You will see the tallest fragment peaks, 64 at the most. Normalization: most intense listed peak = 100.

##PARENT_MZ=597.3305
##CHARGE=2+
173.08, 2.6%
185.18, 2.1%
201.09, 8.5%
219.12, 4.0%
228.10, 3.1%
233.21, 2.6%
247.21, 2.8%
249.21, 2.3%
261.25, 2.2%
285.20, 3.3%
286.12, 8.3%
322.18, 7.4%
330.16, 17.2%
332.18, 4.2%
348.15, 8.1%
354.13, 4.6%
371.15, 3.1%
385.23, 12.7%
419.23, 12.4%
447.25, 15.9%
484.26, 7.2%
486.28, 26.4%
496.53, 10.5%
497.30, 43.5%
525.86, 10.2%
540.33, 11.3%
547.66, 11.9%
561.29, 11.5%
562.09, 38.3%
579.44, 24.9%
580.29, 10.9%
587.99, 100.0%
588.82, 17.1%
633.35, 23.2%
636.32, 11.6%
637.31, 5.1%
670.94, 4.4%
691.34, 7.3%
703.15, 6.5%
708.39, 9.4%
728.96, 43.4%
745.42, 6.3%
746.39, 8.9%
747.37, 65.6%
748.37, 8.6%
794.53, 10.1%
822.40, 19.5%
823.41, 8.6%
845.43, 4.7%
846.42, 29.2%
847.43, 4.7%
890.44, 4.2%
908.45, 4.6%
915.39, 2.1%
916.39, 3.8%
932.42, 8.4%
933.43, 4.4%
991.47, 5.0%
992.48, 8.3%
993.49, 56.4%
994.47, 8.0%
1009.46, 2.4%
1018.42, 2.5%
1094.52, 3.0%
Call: VTFVNFTVTR(+10)
Confidence: secure, 99%
Other contenders: none close
Modifications: a heavy SILAC label on R10
Molecular formula: C49[13C]6H86N10[15N]4O15
Error: -1.3 ppm
Share of listed intensity explained: 61%
Protein match: Cytoplasmic dynein 1 heavy chain 1 (DYNC1H1, Q14204)
Protein positions: 3696-3705
Taxon: Homo sapiens
Residues whose order the peaks leave open: none
Labelled peaks:
m/z 185.18: y1
m/z 286.12: y2
m/z 385.23: y3
m/z 486.28: y4
m/z 633.35: y5
m/z 747.37: y6
m/z 846.42: y7
m/z 993.49: y8
m/z 497.30: y8++
m/z 1094.52: y9
m/z 201.09: b2
m/z 348.15: b3
m/z 447.25: b4
m/z 561.29: b5
m/z 708.39: b6
m/z 908.45: b8
m/z 1009.46: b9
m/z 330.16: b3-H2O
m/z 691.34: b6-NH3
m/z 890.44: b8-H2O
m/z 991.47: b9-H2O
m/z 992.48: b9-NH3
m/z 173.08: a2
m/z 419.23: a4
m/z 587.99: p-H2O++
m/z 748.37: y6 isotope
m/z 847.43: y7 isotope
m/z 994.47: y8 isotope

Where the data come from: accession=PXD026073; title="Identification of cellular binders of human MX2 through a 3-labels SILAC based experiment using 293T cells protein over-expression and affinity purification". Sample origin: Homo sapiens. Protease for the digest: trypsin. For these measurements the instrument was LTQ Orbitrap Velos. Fragments were measured at unit resolution, so match them within 0.5 m/z.